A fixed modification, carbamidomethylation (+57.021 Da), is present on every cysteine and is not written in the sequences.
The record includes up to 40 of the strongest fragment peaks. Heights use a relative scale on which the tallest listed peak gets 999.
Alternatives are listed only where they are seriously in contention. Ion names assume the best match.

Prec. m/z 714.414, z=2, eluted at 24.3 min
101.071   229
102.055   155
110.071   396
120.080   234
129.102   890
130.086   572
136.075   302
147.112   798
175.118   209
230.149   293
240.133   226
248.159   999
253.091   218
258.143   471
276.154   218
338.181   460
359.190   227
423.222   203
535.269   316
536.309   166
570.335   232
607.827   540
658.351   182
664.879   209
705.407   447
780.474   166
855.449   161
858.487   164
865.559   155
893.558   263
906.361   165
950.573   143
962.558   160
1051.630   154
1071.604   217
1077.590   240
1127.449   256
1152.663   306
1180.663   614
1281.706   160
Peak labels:
immonium E: 102.055
a2: 129.102
y1-17: 130.086
y1: 147.112
a3: 230.149
b3-18: 240.133
y2: 248.159
b3: 258.143
y3-18: 359.190
y5: 535.269
y10^2: 536.309
b6: 570.335
y13^2: 664.879
parent-18^2: 705.407
b8: 780.474
y8: 858.487
a9: 865.559
b9: 893.558
b10: 950.573
b11: 1051.630
y10: 1071.604
y11-18: 1152.663
b12: 1180.663
b13: 1281.706
Match: VGTVGRPLIGTETK 0.99
Elemental formula: C62H110N18O20; Theoretical neutral mass: 1426.8144 Da; Share of listed intensity explained: 67%; Cleavages seen: 10 of 13; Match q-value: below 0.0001; Source protein: Long-chain acyl-CoA synthetase 4 (U5TS58); Protein positions: 434-447; Observed mass: 1426.813 Da; Stretches of unproven order: G2-T3, G5-R6, P7-L8

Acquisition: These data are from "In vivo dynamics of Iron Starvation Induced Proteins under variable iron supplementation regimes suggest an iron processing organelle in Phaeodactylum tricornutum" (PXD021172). The sample is from Phaeodactylum tricornutum. Sample details: material: cells. Digestion enzyme: trypsin. Instrument for these spectra: Q Exactive Plus.